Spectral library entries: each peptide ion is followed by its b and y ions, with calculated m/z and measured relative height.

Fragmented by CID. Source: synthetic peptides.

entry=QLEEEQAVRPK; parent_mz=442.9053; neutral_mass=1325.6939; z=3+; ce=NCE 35
Ion m/z	int	ion
147.113	4	y1
200.637	2	y3++
242.150	5	b2
244.166	7	y2
250.171	4	y4++
285.690	25	y5++
349.719	23	y6++
371.193	3	b3
400.267	17	y3
414.240	56	y7++
478.762	100	y8++
499.335	23	y4
500.235	5	b4
543.283	64	y9++
570.372	27	y5
590.801	17	b10++
599.825	11	y10++
629.278	2	b5
698.431	2	y6
757.336	1	b6
828.373	1	b7
927.442	1	b8
END

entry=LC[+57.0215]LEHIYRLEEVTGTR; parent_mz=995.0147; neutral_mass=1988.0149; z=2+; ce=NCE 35
Ion m/z	int	ion
333.188	1	y3
387.206	2	b3
434.236	4	y4
516.249	3	b4
533.304	27	y5
543.282	2	b8++
612.323	2	y10++
653.308	11	b5
662.347	27	y6
664.345	4	b10++
668.865	2	y11++
728.866	16	b11++
737.394	100	y12++
766.392	18	b6
778.401	7	b12++
791.389	8	y7
801.915	5	y13++
828.924	6	b13++
857.435	3	b14++
858.457	13	y14++
904.473	19	y8
929.455	9	b7
938.473	7	y15++
1060.575	2	y9
1085.556	7	b8
1198.640	5	b9
1223.638	3	y10
1327.683	28	b10
1336.722	1	y11
1456.725	38	b11
1473.781	1	y12
1555.794	10	b12
1602.823	1	y13
1656.841	2	b13
1713.863	2	b14
1715.907	1	y14
1814.911	5	b15
END

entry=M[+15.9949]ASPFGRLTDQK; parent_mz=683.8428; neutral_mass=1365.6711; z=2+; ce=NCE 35
Ion m/z	int	ion
219.080	8	b2
275.171	28	y2
306.112	5	b3
382.181	1	b7++
390.198	3	y3
403.165	1	b4
409.230	1	y7++
489.247	2	b9++
491.246	3	y4
531.291	16	y9++
550.233	1	b5
574.807	15	y10++
604.330	4	y5
607.254	2	b6
610.325	8	y11++
610.790	8	b11++
760.431	2	y6
763.356	3	b7
817.453	7	y7
876.440	4	b8
964.521	3	y8
977.487	7	b9
1061.574	28	y9
1092.514	100	b10
1148.606	6	y10
1219.643	5	y11
1220.573	11	b11
END

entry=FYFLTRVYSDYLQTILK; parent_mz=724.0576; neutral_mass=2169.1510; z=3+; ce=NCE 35
Ion m/z	int	ion
260.197	2	y2
311.139	9	b2
358.239	1	y6++
373.281	1	y3
414.724	3	b6++
439.771	1	y7++
458.207	5	b3
464.258	3	b7++
474.329	5	y4
497.284	1	y8++
540.800	2	y9++
545.790	5	b8++
571.292	2	b4
589.306	3	b9++
602.387	10	y5
622.332	5	y10++
646.819	7	b10++
671.866	1	y11++
672.339	2	b5
715.471	15	y6
728.351	1	b11++
749.917	5	y12++
784.893	5	b12++
800.441	16	y13++
828.440	2	b6
848.922	5	b13++
856.983	20	y14++
878.535	5	y7
899.446	3	b14++
927.509	6	b7
930.517	100	y15++
993.562	4	y8
1012.049	6	y16++
1012.530	6	b16++
1080.594	10	y9
1090.572	3	b8
1177.604	1	b9
1243.657	3	y10
1292.631	2	b10
1342.725	1	y11
1455.694	1	b11
END

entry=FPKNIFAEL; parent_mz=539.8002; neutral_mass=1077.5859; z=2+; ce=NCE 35
Ion m/z	int	ion
244.137	2	b4++
245.128	2	b2
261.145	8	y2
300.679	1	b5++
332.182	6	y3
373.223	2	b3
374.213	2	b6++
409.732	7	b7++
417.740	2	y7++
466.266	17	y8++
474.253	100	b8++
479.250	6	y4
487.266	1	b4
592.334	1	y5
600.350	14	b5
706.377	1	y6
747.419	25	b6
818.456	43	b7
834.472	9	y7
931.525	3	y8
947.499	19	b8
END